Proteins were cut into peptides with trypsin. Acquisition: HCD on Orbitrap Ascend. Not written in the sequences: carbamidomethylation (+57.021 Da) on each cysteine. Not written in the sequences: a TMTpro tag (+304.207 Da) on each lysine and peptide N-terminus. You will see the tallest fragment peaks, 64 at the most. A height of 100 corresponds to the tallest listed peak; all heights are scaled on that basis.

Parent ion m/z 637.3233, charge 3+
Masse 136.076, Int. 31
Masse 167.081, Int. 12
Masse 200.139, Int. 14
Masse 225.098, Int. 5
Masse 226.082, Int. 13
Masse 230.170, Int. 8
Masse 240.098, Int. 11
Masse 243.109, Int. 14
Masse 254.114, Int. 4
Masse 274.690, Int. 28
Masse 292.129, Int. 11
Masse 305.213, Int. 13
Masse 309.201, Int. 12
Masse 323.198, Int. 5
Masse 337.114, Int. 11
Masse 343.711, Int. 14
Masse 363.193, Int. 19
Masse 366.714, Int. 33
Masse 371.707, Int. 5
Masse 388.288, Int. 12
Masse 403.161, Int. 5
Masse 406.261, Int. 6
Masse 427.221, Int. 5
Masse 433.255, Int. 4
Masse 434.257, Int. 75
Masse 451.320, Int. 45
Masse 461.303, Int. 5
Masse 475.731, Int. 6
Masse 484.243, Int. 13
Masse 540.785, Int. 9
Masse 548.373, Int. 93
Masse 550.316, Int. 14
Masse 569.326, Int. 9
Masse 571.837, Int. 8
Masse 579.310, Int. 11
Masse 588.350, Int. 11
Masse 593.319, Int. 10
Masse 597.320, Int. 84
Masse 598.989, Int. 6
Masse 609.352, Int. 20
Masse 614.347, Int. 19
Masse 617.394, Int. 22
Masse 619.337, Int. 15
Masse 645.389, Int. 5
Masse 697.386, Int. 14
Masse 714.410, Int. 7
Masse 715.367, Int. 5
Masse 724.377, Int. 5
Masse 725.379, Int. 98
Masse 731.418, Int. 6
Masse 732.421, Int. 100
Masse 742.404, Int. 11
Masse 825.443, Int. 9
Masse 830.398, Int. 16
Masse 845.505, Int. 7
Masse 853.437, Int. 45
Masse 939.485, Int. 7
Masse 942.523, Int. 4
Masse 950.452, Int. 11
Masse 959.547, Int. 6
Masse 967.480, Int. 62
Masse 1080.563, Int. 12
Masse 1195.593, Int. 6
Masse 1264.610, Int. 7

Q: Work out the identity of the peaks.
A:
451.320: y(1)
548.373: y(2)
274.690: y(2) 2+
715.367: y(3)
830.398: y(4)
434.257: b(1)
597.320: b(2)
725.379: b(3)
853.437: b(4)
967.480: b(5)
1080.563: b(6)
1195.593: b(7)
617.394: y(3)-H3PO4
309.201: y(3)-H3PO4 2+
732.421: y(4)-H3PO4
366.714: y(4)-H3PO4 2+
845.505: y(5)-H3PO4
959.547: y(6)-H3PO4
579.310: b(2)-H2O
950.452: b(5)-NH3
1264.610: b(8)-H3PO4
406.261: a(1)
569.326: a(2)
697.386: a(3)
825.443: a(4)
939.485: a(5)
243.109: internal-QN
292.129: internal-YQ
136.076: imm Y
305.213: whole tag

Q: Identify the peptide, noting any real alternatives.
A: {"EYQQNIDS(+79.97)PK": 0.99}

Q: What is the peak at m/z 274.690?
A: What appears at m/z 274.690 is y(2) 2+, namely the last 2 residues (PK), charge 2+.